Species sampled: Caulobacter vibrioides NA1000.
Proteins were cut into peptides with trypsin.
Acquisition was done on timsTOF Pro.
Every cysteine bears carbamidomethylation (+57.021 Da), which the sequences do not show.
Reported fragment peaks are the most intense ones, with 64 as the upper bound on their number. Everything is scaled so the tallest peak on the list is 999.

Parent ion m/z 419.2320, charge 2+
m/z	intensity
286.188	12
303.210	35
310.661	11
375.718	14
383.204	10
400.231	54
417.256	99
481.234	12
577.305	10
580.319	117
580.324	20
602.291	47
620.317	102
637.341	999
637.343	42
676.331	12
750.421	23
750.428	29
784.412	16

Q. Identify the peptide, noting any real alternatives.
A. SLGYNKR - confident, 99%

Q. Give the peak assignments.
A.
mz,ion
286.19,y2-NH3
303.21,y2
310.66,y5-NH3²⁺
375.72,y6²⁺
400.23,y3-NH3
417.26,y3
580.32,y4
620.32,y5-NH3
637.34,y5
750.43,y6

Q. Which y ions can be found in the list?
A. y2, y3, y4, y5 and y6.

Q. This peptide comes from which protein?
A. TonB-dependent receptor (CCNA_02910, A0A0H3CBS1), residues 212 to 218.